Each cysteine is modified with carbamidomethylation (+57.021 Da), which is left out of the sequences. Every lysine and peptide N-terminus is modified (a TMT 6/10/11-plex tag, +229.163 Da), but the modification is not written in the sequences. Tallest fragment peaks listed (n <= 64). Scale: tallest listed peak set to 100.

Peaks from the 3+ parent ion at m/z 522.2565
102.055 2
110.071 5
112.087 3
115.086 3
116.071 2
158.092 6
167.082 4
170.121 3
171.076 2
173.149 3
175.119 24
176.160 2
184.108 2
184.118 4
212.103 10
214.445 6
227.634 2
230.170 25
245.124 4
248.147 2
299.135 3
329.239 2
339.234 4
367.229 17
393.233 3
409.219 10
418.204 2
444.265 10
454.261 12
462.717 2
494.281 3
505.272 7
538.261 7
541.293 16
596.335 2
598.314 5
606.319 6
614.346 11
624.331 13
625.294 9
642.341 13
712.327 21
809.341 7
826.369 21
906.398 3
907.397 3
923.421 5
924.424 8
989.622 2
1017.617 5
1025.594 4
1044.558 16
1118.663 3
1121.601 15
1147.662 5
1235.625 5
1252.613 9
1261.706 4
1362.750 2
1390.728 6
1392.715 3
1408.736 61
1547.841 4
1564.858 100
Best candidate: HSSTPNSSEFSR - 0.99
PTMs: only the fixed ones; Theoretical neutral mass: 1563.7480 Da; Error: -0.2 ppm; Explained intensity: 42%; Backbone bonds with an ion: 10 of 11; Source protein: Protein SREK1IP1 (SREK1IP1, Q8N9Q2); Protein positions: 143-154; Organism: Homo sapiens; Residues the ladder does not order: F10-S11
Ions assigned: 102.06 immonium E, 110.07 immonium H, 112.09 immonium R-NH3, 158.09 y1-NH3, 175.12 y1, 184.12 b1²⁺, 227.63 b2²⁺, 230.17 tag ion, 245.12 y2-NH3, 299.14 internal PNS, 339.23 a1, 367.23 b1, 409.22 y3, 454.26 b2, 538.26 y4, 541.29 b3, 614.35 a4, 624.33 b4-H2O, 625.29 y5, 642.34 b4, 712.33 y6, 809.34 y7-NH3, 826.37 y7, 906.40 y8-NH3, 923.42 y8

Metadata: The sample was obtained from Homo sapiens. Sample conditions: material: esophageal biopsy; multiplexed: Barrett's esophagus, paired adjacent normal and non-Barrett's control biopsies. Proteolytic enzyme: trypsin. Mass spectrometer used: Q Exactive HF-X. Where isotope peaks gave a fragment's charge, it was converted to its singly charged m/z.